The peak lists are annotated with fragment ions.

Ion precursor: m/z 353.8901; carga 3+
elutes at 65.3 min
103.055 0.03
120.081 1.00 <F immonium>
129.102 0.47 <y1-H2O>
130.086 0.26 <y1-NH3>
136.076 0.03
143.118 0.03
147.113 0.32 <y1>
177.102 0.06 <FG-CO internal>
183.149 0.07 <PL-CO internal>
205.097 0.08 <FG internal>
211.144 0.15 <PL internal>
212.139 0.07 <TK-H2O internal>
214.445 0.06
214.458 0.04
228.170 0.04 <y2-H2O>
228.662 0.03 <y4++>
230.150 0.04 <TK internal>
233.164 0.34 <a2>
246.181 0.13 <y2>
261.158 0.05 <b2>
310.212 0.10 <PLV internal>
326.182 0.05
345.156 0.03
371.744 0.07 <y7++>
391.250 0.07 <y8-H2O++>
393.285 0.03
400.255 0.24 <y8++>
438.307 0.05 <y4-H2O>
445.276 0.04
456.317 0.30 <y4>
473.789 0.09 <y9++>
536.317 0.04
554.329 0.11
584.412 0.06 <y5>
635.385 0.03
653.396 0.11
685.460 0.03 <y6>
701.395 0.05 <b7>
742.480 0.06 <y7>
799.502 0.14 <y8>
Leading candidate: LFGGTKPLVK [99%]
Modifications: none
Calculated monoisotopic mass: 1058.6488 Da
Precursor error: -0.3 ppm
Cleavages seen: 9 of 9
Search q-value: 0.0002
Order not shown by the fragments: none

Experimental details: Conditions of this sample: organism: microbial mat metagenome (Epsilon- and Gammaproteobacteria); material: filamentous microbial biofilm; setting: shallow-water marine gas vent, about 3 m depth; extract: total protein, Laemmli buffer and urea, in-gel trypsin digest; method: label-free nanoLC-MS/MS, C18, Q Exactive HF, data-dependent acquisition. Proteins were proteolysed with trypsin.